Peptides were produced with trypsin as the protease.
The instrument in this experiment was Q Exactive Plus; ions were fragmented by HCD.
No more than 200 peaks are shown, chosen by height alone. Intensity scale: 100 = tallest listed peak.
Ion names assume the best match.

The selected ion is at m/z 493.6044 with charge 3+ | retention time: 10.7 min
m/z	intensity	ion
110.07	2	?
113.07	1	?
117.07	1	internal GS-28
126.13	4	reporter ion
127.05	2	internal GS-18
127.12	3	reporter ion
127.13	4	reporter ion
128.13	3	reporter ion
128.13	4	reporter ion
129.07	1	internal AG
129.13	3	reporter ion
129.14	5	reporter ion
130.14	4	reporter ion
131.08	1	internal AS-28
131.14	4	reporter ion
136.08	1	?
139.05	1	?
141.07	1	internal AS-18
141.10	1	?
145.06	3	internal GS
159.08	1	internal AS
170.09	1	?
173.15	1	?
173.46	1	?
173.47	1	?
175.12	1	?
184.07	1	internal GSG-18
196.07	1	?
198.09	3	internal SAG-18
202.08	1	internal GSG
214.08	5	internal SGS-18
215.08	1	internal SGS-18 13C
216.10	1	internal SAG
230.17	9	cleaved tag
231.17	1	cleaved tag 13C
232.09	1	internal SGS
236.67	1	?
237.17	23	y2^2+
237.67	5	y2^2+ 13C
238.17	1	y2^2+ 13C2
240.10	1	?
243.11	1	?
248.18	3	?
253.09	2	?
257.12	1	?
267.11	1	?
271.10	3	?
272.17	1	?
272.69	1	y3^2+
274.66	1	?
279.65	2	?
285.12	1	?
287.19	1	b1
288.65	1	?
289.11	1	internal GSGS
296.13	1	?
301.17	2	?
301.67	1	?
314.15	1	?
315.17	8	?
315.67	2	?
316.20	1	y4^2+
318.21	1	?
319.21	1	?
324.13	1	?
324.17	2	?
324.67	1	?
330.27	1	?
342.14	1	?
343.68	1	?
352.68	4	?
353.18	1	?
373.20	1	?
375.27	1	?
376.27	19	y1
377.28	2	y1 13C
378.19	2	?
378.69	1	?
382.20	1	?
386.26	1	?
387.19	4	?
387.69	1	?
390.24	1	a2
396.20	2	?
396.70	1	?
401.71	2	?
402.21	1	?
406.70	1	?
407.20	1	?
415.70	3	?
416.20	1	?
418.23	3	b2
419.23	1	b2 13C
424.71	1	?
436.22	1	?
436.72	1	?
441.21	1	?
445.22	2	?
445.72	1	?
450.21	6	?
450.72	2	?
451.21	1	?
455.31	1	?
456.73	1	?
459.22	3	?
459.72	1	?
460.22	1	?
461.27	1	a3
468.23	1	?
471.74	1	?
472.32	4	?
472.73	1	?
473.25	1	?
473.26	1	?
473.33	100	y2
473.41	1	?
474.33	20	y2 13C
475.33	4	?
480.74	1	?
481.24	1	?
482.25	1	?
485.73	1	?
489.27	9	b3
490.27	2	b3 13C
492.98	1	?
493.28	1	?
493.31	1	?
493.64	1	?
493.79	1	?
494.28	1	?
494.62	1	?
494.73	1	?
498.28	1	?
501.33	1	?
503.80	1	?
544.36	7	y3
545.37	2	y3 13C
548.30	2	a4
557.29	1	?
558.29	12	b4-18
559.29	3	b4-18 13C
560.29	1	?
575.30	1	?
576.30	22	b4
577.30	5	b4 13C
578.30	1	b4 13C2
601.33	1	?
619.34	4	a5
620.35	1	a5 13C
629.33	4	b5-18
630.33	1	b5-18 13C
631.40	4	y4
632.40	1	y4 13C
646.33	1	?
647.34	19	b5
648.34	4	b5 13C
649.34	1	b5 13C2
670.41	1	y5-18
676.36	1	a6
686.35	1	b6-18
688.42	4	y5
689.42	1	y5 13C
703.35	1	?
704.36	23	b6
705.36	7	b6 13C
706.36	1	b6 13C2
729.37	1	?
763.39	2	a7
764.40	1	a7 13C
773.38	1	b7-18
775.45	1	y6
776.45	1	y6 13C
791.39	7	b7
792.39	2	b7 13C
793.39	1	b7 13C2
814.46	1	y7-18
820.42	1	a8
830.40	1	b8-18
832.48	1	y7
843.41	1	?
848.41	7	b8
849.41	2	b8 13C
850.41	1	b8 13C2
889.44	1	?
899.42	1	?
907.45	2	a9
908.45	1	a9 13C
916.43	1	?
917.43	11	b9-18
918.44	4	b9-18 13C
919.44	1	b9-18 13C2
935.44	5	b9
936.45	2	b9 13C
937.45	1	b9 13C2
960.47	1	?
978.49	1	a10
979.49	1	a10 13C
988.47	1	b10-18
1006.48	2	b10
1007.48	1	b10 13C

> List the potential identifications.
[+229.1629]-GMASAGSGSAPK[+229.1629]
Posterior probability: 99%

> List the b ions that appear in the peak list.
b1, b2, b3, b4, b5, b6, b7, b8, b9 and b10.

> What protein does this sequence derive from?
Actin-related protein 2/3 complex subunit 5 (CTHT_0005540, G0RY60, Chaetomium thermophilum), residues 135 to 146.